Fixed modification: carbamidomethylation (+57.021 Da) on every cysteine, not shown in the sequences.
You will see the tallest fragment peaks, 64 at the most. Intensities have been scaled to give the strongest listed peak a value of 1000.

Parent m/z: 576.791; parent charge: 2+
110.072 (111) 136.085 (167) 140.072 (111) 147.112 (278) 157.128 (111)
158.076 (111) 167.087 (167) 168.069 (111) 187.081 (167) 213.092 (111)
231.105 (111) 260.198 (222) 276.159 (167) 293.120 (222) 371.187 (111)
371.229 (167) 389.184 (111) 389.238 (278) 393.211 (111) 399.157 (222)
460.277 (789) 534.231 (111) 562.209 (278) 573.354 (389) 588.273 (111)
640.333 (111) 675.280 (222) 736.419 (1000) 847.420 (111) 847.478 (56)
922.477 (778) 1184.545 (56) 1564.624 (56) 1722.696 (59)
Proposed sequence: ETGEYIAELK - 99%
Theoretical neutral mass: 1151.5710 Da
Intensity explained: 60%
Measured neutral mass: 1151.567 Da
Matched peaks: 147.112 = y(1) +K; 260.198 = y(2) +L; 389.238 = y(3) +E; 460.277 = y(4) +A; 573.354 = y(5) +I; 736.419 = y(6) +Y; 922.477 = y(8) +GE; 371.229 = y(3)-H2O; 399.157 = b(4)-H2O; 562.209 = b(5)-H2O

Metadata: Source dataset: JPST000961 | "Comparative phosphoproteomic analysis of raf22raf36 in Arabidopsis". The biological material was derived from Arabidopsis thaliana. Enzyme: trypsin. Instrument: TripleTOF 5600.